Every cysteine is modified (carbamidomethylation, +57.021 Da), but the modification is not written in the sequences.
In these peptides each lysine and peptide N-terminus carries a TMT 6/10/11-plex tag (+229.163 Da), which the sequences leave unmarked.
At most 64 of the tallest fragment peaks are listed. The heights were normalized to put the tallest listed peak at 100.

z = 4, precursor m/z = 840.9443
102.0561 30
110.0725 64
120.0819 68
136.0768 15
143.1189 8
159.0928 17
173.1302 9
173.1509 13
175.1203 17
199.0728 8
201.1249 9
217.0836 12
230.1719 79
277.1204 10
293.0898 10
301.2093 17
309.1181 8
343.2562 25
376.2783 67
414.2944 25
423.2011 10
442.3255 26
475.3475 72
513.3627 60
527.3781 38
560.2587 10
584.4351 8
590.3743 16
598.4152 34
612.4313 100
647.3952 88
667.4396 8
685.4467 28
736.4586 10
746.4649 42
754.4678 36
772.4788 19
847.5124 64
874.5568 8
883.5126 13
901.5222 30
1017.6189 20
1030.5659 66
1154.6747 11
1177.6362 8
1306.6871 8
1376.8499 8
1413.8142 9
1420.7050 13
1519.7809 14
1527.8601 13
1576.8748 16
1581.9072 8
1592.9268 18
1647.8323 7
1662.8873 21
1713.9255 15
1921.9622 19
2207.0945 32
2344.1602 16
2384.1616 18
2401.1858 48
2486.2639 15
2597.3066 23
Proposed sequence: ALLASSEEFENVQHHLGDHGITVGDVK, probability 0.99
Mass error: -1.0 ppm
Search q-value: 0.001
Source protein: Dihydrolipoyl dehydrogenase (odhL, P52992)
Protein positions: 61-87
Measured neutral mass: 3359.748 Da
Peak annotations: y1 = 376.2783; y2 = 475.3475; y3 = 590.3743; y4 = 647.3952; y5 = 746.4649; y6 = 847.5124; y8 = 1017.6189; y9 = 1154.6747; y13 = 1576.8748; y14 = 1713.9255; b1 = 301.2093; b2 = 414.2944; b3 = 527.3781; b4 = 598.4152; b5 = 685.4467; b6 = 772.4788; b7 = 901.5222; b8 = 1030.5659; b9 = 1177.6362; b10 = 1306.6871; b12 = 1519.7809; b13 = 1647.8323; b15 = 1921.9622; b18 = 2207.0945; b19 = 2344.1602; b20 = 2401.1858; b5-H2O = 667.4396; b6-H2O = 754.4678; b7-H2O = 883.5126; b20-NH3 = 2384.1616; b22-H2O = 2597.3066; internal TV-CO = 173.1302; internal SE-H2O = 199.0728; internal TV = 201.1249; internal SE = 217.0836; internal EF = 277.1204; internal HLGD = 423.2011; imm(E) = 102.0561; imm(H) = 110.0725; imm(F) = 120.0819; intact tag = 230.1719

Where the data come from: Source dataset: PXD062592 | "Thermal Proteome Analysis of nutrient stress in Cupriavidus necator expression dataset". organism=Cupriavidus necator H16. Sample conditions: strain: H16; material: cells. Enzyme: trypsin. Mass spectrometer used: Q Exactive. Fragment peaks have been charge-reduced to 1+ wherever their charge could be determined.